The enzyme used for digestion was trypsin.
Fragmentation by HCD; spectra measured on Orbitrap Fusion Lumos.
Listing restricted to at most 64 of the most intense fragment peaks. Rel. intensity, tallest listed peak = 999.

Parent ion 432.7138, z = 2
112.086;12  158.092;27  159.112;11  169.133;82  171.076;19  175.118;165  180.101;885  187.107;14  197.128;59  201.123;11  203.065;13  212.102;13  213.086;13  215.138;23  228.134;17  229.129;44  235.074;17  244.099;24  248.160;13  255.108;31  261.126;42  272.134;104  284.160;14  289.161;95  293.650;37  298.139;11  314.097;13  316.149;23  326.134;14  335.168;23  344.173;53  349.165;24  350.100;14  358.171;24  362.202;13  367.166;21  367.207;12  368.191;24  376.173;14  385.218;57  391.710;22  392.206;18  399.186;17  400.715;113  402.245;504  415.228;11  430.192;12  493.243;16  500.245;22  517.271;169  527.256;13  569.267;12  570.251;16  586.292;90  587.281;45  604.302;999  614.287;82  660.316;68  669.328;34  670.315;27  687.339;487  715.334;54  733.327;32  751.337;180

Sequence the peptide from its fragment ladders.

Precursor (2+) at m/z 432.7138: neutral mass 863.413 Da.

Series: y; read from: C-terminus; start: water plus a proton (19.018):
y1 175.118: +156.100 = R
y2 289.161: +114.043 = N
y3 402.245: +113.084 = L/I
y4 517.271: +115.026 = D
y5 604.302: +87.031 = S
y6 751.337: +147.035 = M(+15.99)
Last y ion to MH+: 113.08 = L/I

The assignment is LM[Oxidation]SDLNR, and calculation gives its mass as 863.417 Da. Note that the steps do not separate L from I.

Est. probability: 0.99
Annotated peaks: 604.302 = y5, 402.245 = y3, 687.339 = y6-CH4SO, 751.337 = y6, 517.271 = y4, 175.118 = y1, 400.715 = p-CH4SO^2+, 272.134 = y2-NH3, 289.161 = y2, 586.292 = y5-H2O, 197.128 = b2-CH4SO, 385.218 = y3-NH3, 344.173 = y6-CH4SO^2+, 587.281 = y5-NH3, 261.126 = b2, 293.650 = y5-H2O^2+, 733.327 = y6-H2O, 158.092 = y1-NH3, 316.149 = int. SDL, 500.245 = y4-NH3, 367.166 = y6-H2O^2+, 228.134 = int. LN, 235.074 = int. M[Oxidation]S, 399.186 = b4-CH4SO, 376.173 = y6^2+, 284.160 = b3-CH4SO, 350.100 = int. M[Oxidation]SD, 203.065 = int. SD, 112.086 = Imm-R-NH3, 430.192 = int. SDLN, 298.139 = int. SDL-H2O